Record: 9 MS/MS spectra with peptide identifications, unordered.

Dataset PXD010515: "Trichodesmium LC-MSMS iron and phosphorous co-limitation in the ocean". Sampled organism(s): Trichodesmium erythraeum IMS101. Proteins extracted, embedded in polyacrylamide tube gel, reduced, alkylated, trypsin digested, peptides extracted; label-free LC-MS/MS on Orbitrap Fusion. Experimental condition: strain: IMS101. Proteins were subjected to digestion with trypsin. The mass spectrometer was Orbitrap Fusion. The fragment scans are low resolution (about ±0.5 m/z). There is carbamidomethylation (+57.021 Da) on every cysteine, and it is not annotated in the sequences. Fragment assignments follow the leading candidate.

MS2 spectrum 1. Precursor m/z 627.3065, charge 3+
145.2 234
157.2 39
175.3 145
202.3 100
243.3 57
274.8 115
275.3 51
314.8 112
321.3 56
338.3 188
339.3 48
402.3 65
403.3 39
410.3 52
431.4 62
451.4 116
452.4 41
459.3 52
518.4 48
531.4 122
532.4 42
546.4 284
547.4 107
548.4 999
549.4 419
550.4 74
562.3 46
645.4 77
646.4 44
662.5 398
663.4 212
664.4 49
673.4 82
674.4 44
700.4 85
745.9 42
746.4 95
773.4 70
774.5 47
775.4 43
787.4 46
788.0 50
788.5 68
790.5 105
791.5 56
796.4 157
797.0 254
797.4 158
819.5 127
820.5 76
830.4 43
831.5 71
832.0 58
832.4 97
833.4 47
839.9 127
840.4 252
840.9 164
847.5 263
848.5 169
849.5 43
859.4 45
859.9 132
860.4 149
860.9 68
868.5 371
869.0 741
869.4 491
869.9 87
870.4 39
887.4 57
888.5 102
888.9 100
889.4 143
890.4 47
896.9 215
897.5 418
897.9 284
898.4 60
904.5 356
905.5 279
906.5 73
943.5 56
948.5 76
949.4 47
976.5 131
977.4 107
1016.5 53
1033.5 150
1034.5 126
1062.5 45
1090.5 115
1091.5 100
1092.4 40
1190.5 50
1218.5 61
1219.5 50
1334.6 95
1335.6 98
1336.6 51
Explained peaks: 145.2 is b2, 157.2 is y1-H2O, 175.3 is y1, 202.3 is b3, 274.8 is y4^2, 338.3 is y2, 451.4 is y3, 452.4 is y3 isotope, 518.4 is a6, 531.4 is y4-NH3 or y14^3, 546.4 is b6, 547.4 is b6 isotope, 548.4 is y4, 549.4 is y4 isotope, 645.4 is y5-NH3, 662.5 is y5, 663.4 is y5 isotope, 700.4 is b8, 745.9 is y13^2, 773.4 is y6-NH3, 790.5 is y6, 791.5 is y6 isotope, 796.4 is y14^2, 839.9 is y15^2, 847.5 is b9 or y7, 868.5 is y16^2, 896.9 is y17^2, 904.5 is y8, 976.5 is b10, 1033.5 is b11 or y9, 1090.5 is b12, 1091.5 is b12 isotope, 1218.5 is b13, 1219.5 is b13 isotope
Candidate peptides:
* SGGSTRPGFEGGQNPLYR - 99%
Matched intensity: 46%
Order not shown by the fragments: P7-G8, F9-E10

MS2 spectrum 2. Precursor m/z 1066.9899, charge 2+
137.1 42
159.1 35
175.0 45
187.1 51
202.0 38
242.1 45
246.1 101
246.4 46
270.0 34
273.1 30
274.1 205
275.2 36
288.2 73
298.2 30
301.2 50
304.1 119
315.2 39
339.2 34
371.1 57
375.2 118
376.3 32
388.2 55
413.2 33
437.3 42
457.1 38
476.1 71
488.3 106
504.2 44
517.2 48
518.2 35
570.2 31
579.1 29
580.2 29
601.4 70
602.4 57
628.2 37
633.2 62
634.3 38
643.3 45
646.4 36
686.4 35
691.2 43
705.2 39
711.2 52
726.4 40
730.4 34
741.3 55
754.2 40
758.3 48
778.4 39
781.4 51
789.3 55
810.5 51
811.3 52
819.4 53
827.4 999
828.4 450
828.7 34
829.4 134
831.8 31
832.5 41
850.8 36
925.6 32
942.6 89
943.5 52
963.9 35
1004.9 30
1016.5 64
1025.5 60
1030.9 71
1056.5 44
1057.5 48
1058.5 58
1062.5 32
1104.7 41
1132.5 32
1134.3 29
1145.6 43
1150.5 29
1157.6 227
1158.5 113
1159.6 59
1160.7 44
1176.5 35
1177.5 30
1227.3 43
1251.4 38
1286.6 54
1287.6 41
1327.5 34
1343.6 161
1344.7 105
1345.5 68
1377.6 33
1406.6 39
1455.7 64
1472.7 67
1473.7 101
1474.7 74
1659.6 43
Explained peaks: 159.1 is W immonium, 175.0 is y1, 246.1 is a2, 274.1 is b2, 288.2 is y2, 371.1 is b3-NH3, 375.2 is y3, 376.3 is y3 isotope, 388.2 is b3, 457.1 is b4-H2O, 488.3 is y4, 504.2 is a5, 601.4 is y5, 633.2 is a6, 730.4 is y6, 810.5 is y7-NH3, 819.4 is a8, 827.4 is y7, 828.4 is y7 isotope, 942.6 is y8, 943.5 is y8 isotope, 1056.5 is y9, 1157.6 is y10, 1158.5 is y10 isotope, 1286.6 is y11, 1287.6 is y11 isotope, 1343.6 is y12, 1344.7 is y12 isotope, 1455.7 is y13-NH3, 1472.7 is y13
Candidate peptides:
* SWNSGEEGETNDPEILSLR - 99%
Matched intensity: 53%
Order not shown by the fragments: S1-W2, S4-E6

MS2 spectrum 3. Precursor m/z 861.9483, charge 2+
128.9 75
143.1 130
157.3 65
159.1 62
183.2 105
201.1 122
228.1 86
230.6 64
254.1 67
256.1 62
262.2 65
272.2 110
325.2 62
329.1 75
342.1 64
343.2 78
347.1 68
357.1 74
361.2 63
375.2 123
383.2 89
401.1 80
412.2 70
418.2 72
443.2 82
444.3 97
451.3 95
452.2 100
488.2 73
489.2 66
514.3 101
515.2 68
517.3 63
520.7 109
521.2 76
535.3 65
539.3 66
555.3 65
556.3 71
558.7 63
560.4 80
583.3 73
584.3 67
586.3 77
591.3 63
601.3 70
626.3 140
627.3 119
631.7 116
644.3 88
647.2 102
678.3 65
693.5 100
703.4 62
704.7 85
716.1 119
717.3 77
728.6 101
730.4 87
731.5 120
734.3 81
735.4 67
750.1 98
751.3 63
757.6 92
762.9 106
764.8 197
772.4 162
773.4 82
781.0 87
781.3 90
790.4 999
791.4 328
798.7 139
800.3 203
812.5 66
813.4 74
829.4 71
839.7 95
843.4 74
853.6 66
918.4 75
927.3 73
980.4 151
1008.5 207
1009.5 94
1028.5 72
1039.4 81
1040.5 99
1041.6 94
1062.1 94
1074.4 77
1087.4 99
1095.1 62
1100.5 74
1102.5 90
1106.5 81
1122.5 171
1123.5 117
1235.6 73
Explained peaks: 183.2 is b2-H2O, 201.1 is b2, 254.1 is b3-H2O, 272.2 is b3, 343.2 is y3-H2O, 361.2 is y3, 488.2 is b5, 517.3 is y5-H2O, 535.3 is y5, 583.3 is b6-H2O, 601.3 is b6, 693.5 is y7, 772.4 is y8-H2O, 790.4 is y8, 791.4 is y8 isotope, 843.4 is y9-H2O, 1008.5 is y10, 1009.5 is y10 isotope, 1087.4 is b11, 1122.5 is y11, 1123.5 is y11 isotope, 1235.6 is y12
Candidate peptides:
* LSADTLNFAPGTSSLTK - 99%
Matched intensity: 33%
Order not shown by the fragments: L1-S2, D4-T5, F8-A9, L15-K17

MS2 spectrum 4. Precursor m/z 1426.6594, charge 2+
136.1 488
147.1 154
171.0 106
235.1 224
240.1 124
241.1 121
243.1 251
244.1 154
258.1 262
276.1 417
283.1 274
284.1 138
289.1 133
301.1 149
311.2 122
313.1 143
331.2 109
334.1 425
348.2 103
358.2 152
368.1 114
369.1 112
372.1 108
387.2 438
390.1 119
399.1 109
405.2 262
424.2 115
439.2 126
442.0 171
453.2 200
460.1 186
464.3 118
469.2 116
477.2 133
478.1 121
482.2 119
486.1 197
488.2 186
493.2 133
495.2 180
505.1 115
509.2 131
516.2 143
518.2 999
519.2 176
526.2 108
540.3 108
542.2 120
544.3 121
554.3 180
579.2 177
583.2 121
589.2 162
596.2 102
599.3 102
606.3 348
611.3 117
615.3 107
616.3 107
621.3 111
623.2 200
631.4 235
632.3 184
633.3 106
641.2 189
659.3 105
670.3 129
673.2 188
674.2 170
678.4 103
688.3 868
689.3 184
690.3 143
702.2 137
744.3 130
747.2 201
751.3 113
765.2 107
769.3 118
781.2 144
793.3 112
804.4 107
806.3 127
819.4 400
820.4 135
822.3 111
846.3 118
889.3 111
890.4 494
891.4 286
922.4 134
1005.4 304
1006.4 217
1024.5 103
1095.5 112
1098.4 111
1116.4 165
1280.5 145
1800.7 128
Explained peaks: 136.1 is Y immonium, 147.1 is y1, 171.0 is b2, 258.1 is y2-H2O, 276.1 is y2, 334.1 is b3, 387.2 is y3-H2O, 405.2 is y3, 453.2 is a4, 518.2 is y4, 519.2 is y4 isotope, 611.3 is a6, 621.3 is b6-H2O, 631.4 is y5, 670.3 is y6-H2O, 688.3 is y6, 689.3 is y6 isotope, 793.3 is b8-H2O, 819.4 is y7, 820.4 is y7 isotope, 890.4 is y8, 891.4 is y8 isotope, 922.4 is b9-NH3, 1005.4 is y9, 1006.4 is y9 isotope, 1024.5 is a10, 1116.4 is y10-NH3, 1280.5 is y11, 1800.7 is y16
Candidate peptides:
* VAYFGTGDQIGYADNFQDAMGILEEK - 99%
Matched intensity: 45%
Order not shown by the fragments: V1-A2, F4-I10, G11-N15, F16-Q17

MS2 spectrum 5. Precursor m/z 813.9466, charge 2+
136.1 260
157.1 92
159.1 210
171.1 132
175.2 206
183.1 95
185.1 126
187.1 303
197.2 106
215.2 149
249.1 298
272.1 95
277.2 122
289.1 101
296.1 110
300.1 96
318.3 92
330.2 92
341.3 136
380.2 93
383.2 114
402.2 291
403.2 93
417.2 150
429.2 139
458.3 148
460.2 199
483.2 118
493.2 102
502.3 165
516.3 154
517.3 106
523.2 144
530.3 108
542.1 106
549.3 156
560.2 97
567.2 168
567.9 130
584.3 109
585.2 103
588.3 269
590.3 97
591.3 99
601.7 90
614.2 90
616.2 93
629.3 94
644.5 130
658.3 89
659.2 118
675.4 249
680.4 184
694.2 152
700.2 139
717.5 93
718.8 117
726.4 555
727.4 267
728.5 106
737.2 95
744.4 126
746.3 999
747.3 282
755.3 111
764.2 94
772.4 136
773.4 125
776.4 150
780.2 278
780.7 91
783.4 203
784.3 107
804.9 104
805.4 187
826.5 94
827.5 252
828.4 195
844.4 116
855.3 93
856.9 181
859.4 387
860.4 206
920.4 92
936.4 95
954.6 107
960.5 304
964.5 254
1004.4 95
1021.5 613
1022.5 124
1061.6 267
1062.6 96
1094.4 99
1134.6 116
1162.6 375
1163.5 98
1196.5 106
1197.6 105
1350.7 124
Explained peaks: 157.1 is y1-H2O, 175.2 is y1, 249.1 is a2, 277.2 is b2, 417.2 is y3, 493.2 is b4, 516.3 is y4, 567.9 is y10^2, 588.3 is b5-H2O, 629.3 is y5, 726.4 is y6, 727.4 is y6 isotope, 804.9 is precursor-H2O^2, 827.5 is y7, 964.5 is y8, 1021.5 is y9, 1022.5 is y9 isotope, 1134.6 is y10, 1350.7 is y12
Candidate peptides:
* YLTDLGHTPIVLER - 99%
Matched intensity: 24%
Order not shown by the fragments: Y1-L2, T3-D4, L12-E13

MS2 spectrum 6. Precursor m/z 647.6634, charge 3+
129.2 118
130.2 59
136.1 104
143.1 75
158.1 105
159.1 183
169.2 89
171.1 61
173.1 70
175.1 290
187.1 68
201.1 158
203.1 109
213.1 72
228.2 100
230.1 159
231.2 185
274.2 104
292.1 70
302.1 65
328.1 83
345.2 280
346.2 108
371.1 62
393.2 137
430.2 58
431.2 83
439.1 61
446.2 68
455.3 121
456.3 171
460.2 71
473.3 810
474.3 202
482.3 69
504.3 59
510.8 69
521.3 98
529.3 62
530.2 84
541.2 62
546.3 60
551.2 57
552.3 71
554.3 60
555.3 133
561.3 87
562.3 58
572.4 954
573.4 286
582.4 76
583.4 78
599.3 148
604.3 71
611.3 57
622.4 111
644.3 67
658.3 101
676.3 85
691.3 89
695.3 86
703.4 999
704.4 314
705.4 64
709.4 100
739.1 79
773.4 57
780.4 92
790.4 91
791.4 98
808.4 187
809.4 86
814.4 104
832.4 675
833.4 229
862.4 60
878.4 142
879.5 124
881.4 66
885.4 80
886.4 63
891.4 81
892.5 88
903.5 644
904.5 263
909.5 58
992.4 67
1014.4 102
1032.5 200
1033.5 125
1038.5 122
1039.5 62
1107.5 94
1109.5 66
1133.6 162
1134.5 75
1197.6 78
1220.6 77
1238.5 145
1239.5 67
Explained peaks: 136.1 is Y immonium, 158.1 is y1-NH3, 173.1 is y3^2, 175.1 is y1, 213.1 is b2-NH3, 230.1 is b2, 274.2 is y2, 345.2 is y3, 393.2 is b3, 446.2 is b8-H2O^2, 455.3 is b8^2 or y4-H2O, 456.3 is y4-NH3, 473.3 is y4, 474.3 is y4 isotope, 504.3 is b4-NH3, 510.8 is b9-H2O^2, 521.3 is b4, 546.3 is b10-H2O^2, 555.3 is b10^2 or y5-NH3, 572.4 is y5, 573.4 is y5 isotope, 604.3 is b5-H2O, 622.4 is b5, 676.3 is b12-H2O^2, 691.3 is b6-H2O, 703.4 is y6, 704.4 is y6 isotope, 709.4 is b6, 780.4 is a7, 791.4 is b7-NH3, 808.4 is b7, 809.4 is b7 isotope, 814.4 is y7-H2O, 832.4 is y7, 833.4 is y7 isotope, 891.4 is b8-H2O, 903.5 is y8, 904.5 is y8 isotope, 909.5 is b8, 1014.4 is y9-H2O, 1032.5 is y9, 1033.5 is y9 isotope, 1038.5 is b9, 1039.5 is b9 isotope, 1109.5 is b10, 1133.6 is y10, 1134.5 is y10 isotope, 1220.6 is b11-H2O, 1238.5 is b11, 1239.5 is b11 isotope
Candidate peptides:
* TKYQTSVTEAEMVQAVR - 99%
Matched intensity: 70%
Order not shown by the fragments: T1-K2

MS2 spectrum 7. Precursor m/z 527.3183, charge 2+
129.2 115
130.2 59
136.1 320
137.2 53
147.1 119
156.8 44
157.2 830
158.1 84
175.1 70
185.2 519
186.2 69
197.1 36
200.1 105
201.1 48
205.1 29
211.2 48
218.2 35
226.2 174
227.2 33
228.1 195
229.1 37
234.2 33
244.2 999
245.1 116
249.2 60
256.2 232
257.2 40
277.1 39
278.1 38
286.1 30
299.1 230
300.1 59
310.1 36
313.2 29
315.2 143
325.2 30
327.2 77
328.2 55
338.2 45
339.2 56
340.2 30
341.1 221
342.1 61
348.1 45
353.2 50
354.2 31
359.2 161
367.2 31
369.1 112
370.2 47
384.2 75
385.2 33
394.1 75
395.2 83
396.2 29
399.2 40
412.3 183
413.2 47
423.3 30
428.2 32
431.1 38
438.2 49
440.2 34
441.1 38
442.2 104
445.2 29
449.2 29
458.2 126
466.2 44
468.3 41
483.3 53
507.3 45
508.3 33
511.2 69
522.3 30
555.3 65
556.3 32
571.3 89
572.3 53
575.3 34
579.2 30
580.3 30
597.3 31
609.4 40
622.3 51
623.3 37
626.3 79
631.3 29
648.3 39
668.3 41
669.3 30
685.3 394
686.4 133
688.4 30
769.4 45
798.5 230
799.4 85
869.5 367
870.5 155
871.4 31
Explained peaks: 147.1 is y1, 157.2 is a2, 185.2 is b2, 226.2 is y2-H2O, 228.1 is a3, 244.2 is y2, 256.2 is b3, 341.1 is y3-H2O or a4, 359.2 is y3, 369.1 is b4, 440.2 is y4-H2O, 458.2 is y4, 483.3 is b5, 571.3 is y5, 668.3 is y6-NH3, 685.3 is y6, 686.4 is y6 isotope, 798.5 is y7, 799.4 is y7 isotope, 869.5 is y8, 870.5 is y8 isotope
Candidate peptides:
* ALAINLVDPK - 99%
Matched intensity: 54%
Order not shown by the fragments: A1-L2

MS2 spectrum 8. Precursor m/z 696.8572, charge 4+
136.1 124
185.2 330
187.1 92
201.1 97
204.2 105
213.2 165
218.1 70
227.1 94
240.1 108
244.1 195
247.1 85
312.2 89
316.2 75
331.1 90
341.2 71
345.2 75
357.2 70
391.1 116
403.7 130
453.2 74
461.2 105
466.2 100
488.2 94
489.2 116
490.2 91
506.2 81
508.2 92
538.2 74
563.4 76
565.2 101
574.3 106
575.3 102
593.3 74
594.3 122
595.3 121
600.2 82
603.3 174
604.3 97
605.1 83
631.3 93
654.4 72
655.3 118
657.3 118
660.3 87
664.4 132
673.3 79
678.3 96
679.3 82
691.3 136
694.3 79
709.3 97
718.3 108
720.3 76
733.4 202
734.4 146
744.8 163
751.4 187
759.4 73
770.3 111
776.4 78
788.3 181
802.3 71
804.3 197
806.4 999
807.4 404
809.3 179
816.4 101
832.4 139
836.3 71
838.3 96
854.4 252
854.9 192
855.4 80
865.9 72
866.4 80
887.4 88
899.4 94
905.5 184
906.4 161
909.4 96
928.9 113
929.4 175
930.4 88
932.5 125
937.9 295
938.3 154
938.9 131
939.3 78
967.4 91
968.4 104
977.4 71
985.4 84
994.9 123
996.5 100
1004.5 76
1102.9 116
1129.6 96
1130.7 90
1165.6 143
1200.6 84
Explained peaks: 185.2 is a2, 187.1 is y2-NH3, 204.2 is y2, 213.2 is b2, 453.2 is y8^2, 466.2 is y4, 594.3 is y5, 603.3 is b5, 691.3 is y6-H2O, 709.3 is y6, 718.3 is b6, 788.3 is y7-H2O, 806.4 is y7, 807.4 is y7 isotope, 836.3 is y15^2, 887.4 is y8-H2O, 905.5 is y8, 967.4 is b9-H2O, 977.4 is y18^2, 985.4 is b9, 1004.5 is y9
Candidate peptides:
* VIDQFDIGPEHSIVETVVPDKFDGK - 99%
Matched intensity: 30%
Order not shown by the fragments: V1-I2, D3-F5, G8-P9, H11-T16, F22-D23, G24-K25

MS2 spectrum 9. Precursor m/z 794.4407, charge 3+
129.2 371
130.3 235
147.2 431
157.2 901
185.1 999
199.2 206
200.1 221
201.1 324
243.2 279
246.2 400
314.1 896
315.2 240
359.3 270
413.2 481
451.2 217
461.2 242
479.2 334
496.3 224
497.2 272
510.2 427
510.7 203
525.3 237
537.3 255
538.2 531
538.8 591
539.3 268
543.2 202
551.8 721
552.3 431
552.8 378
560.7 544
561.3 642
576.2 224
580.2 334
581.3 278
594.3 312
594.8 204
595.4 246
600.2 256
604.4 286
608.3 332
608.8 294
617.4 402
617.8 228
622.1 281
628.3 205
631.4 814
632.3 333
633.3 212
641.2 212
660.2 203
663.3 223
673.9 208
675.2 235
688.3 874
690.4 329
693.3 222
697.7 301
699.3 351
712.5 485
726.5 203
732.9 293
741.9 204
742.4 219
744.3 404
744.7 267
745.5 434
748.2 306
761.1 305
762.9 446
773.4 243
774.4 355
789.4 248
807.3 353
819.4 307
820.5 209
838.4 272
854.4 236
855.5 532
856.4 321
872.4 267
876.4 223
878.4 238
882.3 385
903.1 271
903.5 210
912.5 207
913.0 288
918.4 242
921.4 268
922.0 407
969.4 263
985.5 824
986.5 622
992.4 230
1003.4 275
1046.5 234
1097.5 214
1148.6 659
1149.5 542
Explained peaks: 147.2 is y1, 157.2 is a2, 185.1 is b2, 246.2 is y2, 314.1 is b3, 359.3 is y3, 413.2 is b4, 510.2 is b9^2, 561.3 is b10^2, 617.4 is b11^2, 631.4 is y6 or y11^2, 675.2 is b18^3, 699.3 is b12^2, 726.5 is y7-H2O, 744.3 is y7, 819.4 is b14^2, 854.4 is y8-H2O or a8, 872.4 is y8 or y15^2, 876.4 is b15^2, 882.3 is b8, 921.4 is y16^2, 985.5 is y9, 986.5 is y9 isotope, 1148.6 is y10, 1149.5 is y10 isotope
Candidate peptides:
* ALEVKPEDHTLYLQLGNTLVK - 99%
Matched intensity: 35%
Order not shown by the fragments: A1-L2, P6-D8, L13-Q14, G16-T18